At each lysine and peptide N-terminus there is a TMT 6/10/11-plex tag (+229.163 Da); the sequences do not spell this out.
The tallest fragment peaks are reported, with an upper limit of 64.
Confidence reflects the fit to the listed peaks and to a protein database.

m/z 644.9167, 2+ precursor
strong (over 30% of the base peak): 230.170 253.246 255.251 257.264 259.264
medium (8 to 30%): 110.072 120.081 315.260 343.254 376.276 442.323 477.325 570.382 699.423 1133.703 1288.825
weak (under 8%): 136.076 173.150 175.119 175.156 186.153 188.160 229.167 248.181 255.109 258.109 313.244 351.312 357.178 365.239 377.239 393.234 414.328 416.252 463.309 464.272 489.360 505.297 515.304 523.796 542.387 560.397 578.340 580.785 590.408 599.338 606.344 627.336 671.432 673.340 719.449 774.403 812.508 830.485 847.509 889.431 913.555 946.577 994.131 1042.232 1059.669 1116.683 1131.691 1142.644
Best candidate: LVQELTK
Assignment confidence: near certain, 99%
Elemental formula: C53[13C]8H107N11[15N]2O16; Intensity explained: 36%; Bonds covered: 6 of 6; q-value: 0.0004; Protein match: ArsA/GET3 Anion-transporting ATPase-like domain-containing protein (KIW84_045090, A0A9D4XJF3); Protein positions: 235-241; Taxon: Pisum sativum; Observed mass: 1287.819 Da
Peak labels: 230.170: intact tag | 315.260: a1 | 343.254: b1 | 376.276: y1 | 414.328: a2 | 442.323: b2 | 477.325: y2 | 542.387: a3 | 570.382: b3 | 590.408: y3 | 671.432: a4 | 699.423: b4 | 719.449: y4 | 812.508: b5 | 830.485: y5-17 | 847.509: y5 | 913.555: b6 | 946.577: y6 | 1288.825: precursor

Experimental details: The sample was sourced from Lathyrus oleraceus subsp. oleraceus. Conditions of this sample: material: seed protein isolate. Protein digestion was performed with trypsin. Spectra from Q Exactive.